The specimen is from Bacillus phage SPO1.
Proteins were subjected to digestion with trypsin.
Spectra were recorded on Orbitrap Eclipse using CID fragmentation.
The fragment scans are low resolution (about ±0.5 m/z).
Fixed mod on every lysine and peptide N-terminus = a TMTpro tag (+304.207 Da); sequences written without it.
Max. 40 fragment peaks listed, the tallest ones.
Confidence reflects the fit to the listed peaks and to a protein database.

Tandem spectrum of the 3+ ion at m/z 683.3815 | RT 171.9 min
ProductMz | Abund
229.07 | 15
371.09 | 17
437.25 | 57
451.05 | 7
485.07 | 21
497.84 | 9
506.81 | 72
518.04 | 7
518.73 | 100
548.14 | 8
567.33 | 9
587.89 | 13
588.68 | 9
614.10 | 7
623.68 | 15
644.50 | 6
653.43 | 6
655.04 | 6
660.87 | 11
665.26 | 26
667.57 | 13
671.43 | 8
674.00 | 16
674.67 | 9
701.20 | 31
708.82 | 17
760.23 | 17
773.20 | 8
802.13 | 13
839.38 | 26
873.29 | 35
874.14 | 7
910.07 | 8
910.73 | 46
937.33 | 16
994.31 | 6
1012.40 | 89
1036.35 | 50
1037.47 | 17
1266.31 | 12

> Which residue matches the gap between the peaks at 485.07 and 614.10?
Here the gap is 129.03, a match for glutamate (E) with its residue mass of 129.04.

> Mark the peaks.
371.09	y3+ +PVR
485.07	y4+ +N
614.10	y5+ +E
701.20	y6+ +S
802.13	y7+ +T
1012.40	y9+ +PL
506.81	y9++
587.89	y10++ +Y
644.50	y11++ +I
760.23	b5+
873.29	b6+ +I
437.25	b6++
1036.35	b7+ +Y
518.73	b7++
567.33	b8++ +P
623.68	b9++ +L
674.67	b10++ +T
839.38	b13++ +SEN
937.33	b15++ +PV
994.31	y9-H2O+
665.26	b10-H2O++
708.82	b11-H2O++
773.20	b12-H2O++
874.14	b6+ isotope
1037.47	b7+ isotope

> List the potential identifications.
GGIIDIYPLTSENPVR (99%)

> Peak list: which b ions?
b5, b6, b7, b8, b9, b10, b13 and b15.

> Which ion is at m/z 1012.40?
What appears at m/z 1012.40 is y9+, namely the last 9 residues (PLTSENPVR), charge 1+.

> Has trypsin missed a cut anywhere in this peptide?
Missed cleavages: none.